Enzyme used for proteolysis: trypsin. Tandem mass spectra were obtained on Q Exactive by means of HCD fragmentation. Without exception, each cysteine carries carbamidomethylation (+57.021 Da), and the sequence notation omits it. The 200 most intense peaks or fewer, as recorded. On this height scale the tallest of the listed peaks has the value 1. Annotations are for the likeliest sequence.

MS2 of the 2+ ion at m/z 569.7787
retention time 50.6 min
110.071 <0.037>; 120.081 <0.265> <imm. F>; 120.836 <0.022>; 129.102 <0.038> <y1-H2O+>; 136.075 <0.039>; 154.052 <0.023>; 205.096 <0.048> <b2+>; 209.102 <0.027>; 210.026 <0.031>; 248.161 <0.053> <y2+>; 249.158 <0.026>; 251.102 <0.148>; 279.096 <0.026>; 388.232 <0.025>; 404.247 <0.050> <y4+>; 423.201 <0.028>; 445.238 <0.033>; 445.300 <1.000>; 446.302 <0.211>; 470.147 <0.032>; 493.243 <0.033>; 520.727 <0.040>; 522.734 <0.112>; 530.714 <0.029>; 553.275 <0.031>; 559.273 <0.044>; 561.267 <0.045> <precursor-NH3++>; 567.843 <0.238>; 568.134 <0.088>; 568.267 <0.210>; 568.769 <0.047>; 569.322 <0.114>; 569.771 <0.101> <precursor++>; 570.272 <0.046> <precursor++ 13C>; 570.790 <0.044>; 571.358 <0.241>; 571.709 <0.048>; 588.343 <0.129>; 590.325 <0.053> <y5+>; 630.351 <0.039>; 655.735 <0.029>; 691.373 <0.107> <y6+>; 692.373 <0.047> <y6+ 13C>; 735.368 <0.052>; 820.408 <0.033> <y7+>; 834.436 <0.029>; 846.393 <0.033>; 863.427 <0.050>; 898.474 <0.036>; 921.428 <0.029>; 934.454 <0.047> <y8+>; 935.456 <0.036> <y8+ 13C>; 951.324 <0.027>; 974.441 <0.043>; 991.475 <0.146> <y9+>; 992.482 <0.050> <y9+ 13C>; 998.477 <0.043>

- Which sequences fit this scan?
  FGNETWGVTK (0.99)

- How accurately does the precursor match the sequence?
  From the calculated m/z, 569.7800, an error of -2.3 ppm follows.

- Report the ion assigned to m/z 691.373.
  m/z 691.373 is assigned as y6+, that is, the last 6 residues (TWGVTK), charge 1+.